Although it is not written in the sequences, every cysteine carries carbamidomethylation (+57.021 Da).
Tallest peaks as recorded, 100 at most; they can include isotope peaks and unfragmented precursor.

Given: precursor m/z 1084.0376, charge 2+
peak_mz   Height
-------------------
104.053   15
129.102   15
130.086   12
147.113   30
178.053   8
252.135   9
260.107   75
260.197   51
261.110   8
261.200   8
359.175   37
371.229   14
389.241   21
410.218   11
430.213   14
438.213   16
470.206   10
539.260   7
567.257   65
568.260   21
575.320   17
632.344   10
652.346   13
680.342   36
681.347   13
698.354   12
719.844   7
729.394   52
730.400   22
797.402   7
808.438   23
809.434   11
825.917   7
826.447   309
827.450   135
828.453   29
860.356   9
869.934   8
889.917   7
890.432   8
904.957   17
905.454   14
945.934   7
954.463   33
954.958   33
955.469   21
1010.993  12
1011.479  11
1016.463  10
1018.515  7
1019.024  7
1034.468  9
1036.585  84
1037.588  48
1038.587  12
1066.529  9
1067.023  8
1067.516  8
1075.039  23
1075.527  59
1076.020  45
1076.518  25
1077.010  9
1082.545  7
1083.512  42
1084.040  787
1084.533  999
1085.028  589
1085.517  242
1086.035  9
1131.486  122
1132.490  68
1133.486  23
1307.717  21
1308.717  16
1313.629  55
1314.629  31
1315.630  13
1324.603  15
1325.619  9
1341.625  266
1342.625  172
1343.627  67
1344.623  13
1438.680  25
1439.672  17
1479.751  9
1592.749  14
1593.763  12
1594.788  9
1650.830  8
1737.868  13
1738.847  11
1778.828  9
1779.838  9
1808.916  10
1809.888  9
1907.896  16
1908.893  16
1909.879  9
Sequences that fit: {"MQVASGNGDRDPLPPGWEIK": "99%"}
Elemental formula: C94H147N27O30S
Cleavages seen: 17 of 19
Matched peaks: 104.053 -> immonium M; 129.102 -> y1-H2O; 130.086 -> y1-NH3; 147.113 -> y1; 252.135 -> int(PPG); 260.107 -> b2; 260.197 -> y2; 261.110 -> b2 isotope; 261.200 -> y2 isotope; 359.175 -> b3; 371.229 -> y3-H2O; 389.241 -> y3; 430.213 -> b4; 438.213 -> int(PPGW); 470.206 -> int(PGWE); 567.257 -> int(PPGWE); 568.260 -> int(PPGWE) isotope; 575.320 -> y4; 632.344 -> y5; 680.342 -> int(PPGWEI); 681.347 -> int(PPGWEI) isotope; 719.844 -> b14^2+; 729.394 -> y6; 730.400 -> y6 isotope; 797.402 -> y14^2+; 808.438 -> y7-H2O; 809.434 -> y7-H2O isotope; 825.917 -> y15^2+; 826.447 -> y7; 827.450 -> y7 isotope; 828.453 -> y7 2nd isotope; 860.356 -> b9; 889.917 -> b17^2+; 904.957 -> y17^2+; 905.454 -> y17^2+ isotope; 945.934 -> b18-NH3^2+; 1010.993 -> b19^2+; 1016.463 -> b10; 1018.515 -> y19^2+; 1019.024 -> y19^2+ isotope; 1036.585 -> y9; 1037.588 -> y9 isotope; 1038.587 -> y9 2nd isotope; 1075.039 -> p-H2O^2+; 1075.527 -> p-NH3^2+; 1076.020 -> p-NH3^2+ isotope; 1076.518 -> p-NH3^2+ 2nd isotope; 1077.010 -> p-NH3^2+ 3rd isotope; 1084.040 -> p^2+; 1084.533 -> p^2+ isotope; 1085.028 -> p^2+ 2nd isotope; 1131.486 -> b11; 1132.490 -> b11 isotope; 1133.486 -> b11 2nd isotope; 1307.717 -> y11; 1308.717 -> y11 isotope; 1313.629 -> a13; 1314.629 -> a13 isotope; 1315.630 -> a13 2nd isotope; 1324.603 -> b13-NH3; 1341.625 -> b13; 1342.625 -> b13 isotope; 1343.627 -> b13 2nd isotope; 1344.623 -> b13 3rd isotope; 1438.680 -> b14; 1439.672 -> b14 isotope; 1479.751 -> y13; 1592.749 -> b16; 1593.763 -> b16 isotope; 1650.830 -> y15; 1737.868 -> y16; 1778.828 -> b17; 1779.838 -> b17 isotope; 1808.916 -> y17; 1907.896 -> b18; 1908.893 -> b18 isotope

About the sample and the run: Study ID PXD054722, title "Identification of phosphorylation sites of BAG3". Sample species: Homo sapiens. Anti-FLAG immunoprecipitation of BAG3-FLAG, SDS-PAGE, band excision, in-gel trypsin digestion; EASY-nLC 1000 nanoLC, homemade C18 column, Q Exactive Plus DDA (top 20), phospho-S/T/Y search in Proteome Discoverer 2.4. Sample conditions: strain: HEK293; material: cells; genotype: BAG3-FLAG + CaMKIIβ(D-S)-Myc overexpression; extract: anti-FLAG immunoprecipitate, BAG3 gel band, trypsin digest. Protein cleavage by trypsin. The technique used to fragment the peptides was HCD.